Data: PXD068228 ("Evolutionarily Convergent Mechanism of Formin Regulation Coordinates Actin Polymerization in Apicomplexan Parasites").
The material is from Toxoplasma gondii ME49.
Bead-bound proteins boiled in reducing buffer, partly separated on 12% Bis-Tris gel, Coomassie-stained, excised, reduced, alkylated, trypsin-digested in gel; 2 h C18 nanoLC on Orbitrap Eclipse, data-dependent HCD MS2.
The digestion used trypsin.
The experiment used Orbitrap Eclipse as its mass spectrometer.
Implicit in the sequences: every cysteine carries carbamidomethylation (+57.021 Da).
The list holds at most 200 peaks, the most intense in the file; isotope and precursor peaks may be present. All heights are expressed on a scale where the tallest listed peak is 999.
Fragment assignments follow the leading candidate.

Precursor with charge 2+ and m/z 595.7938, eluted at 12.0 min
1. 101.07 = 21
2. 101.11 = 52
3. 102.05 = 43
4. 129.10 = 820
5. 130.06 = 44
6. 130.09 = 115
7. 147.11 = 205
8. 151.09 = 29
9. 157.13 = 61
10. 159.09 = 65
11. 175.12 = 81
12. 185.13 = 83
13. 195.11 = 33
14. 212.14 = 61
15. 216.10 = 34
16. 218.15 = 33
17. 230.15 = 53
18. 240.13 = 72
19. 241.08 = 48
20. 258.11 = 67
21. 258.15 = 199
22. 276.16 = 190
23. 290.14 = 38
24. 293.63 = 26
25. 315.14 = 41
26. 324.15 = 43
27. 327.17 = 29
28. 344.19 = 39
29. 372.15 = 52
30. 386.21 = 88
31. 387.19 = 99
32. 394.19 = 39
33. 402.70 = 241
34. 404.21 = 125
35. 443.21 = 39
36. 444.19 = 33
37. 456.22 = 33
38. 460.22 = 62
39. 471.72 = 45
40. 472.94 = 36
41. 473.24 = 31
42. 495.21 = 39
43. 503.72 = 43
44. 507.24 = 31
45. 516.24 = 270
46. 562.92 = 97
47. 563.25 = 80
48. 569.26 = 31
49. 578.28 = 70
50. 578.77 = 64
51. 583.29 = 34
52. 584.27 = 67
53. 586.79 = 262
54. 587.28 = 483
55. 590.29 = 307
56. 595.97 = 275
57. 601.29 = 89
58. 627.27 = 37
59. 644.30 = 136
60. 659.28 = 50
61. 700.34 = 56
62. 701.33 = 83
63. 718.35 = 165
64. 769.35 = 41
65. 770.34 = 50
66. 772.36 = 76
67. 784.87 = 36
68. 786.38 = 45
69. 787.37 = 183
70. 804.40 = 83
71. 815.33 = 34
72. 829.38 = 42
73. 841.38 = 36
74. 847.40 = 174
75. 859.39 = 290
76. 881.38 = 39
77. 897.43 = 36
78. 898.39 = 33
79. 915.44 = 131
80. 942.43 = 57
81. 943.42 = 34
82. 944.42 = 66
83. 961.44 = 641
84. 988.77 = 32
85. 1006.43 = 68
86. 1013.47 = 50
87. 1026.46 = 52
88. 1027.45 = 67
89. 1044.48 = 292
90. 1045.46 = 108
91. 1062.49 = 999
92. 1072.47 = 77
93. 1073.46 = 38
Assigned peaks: y1 147.11; y2 276.16; y3 404.21; y4 590.29; y5 718.35; y6 847.40; y7 961.44; y8 1062.49; b2 230.15; b3 344.19; b4 473.24; b5 601.29; b6 787.37; b6++ 394.19; b7 915.44; b8 1044.48; y1-H2O 129.10; y1-NH3 130.09; y2-H2O 258.15; y3-H2O 386.21; y3-NH3 387.19; y5-H2O 700.34; y5-NH3 701.33; y6-H2O 829.38; y7-H2O 943.42; y7-NH3 944.42; y8-NH3 1045.46; b2-H2O 212.14; b3-NH3 327.17; b4-NH3 456.22; b5-H2O 583.29; b5-NH3 584.27; b7-H2O 897.43; b8-H2O 1026.46; b8-NH3 1027.45; a1 101.11; p-H2O++ 586.79; p-NH3++ 587.28; internal TN 216.10; internal EQ 258.11; internal QW 315.14; internal NEQ 372.15; internal EQW 444.19; immonium Q 101.07; immonium E 102.05; immonium W 159.09
Candidates, best first:
#1 KTNEQWQEK 0.99
Modifications: none; Calculated mass: 1189.5728 Da; Error: +0.2 ppm; Backbone bonds with an ion: 8 of 8; Source protein: Eukaryotic translation initiation factor 3 subunit C (TGME49_294620, S8GL66); Location: 159-167; Observed mass: 1189.573 Da; Order not fixed by the main ion series: none
Probable second peptide in the scan: LAM[+15.9949]SQQPEDR/2 at m/z 595.78, with y1 175.12; b2 185.13; y2 290.14; y4 516.24; y5 644.30; b7 772.36; y7 859.39; y8 1006.43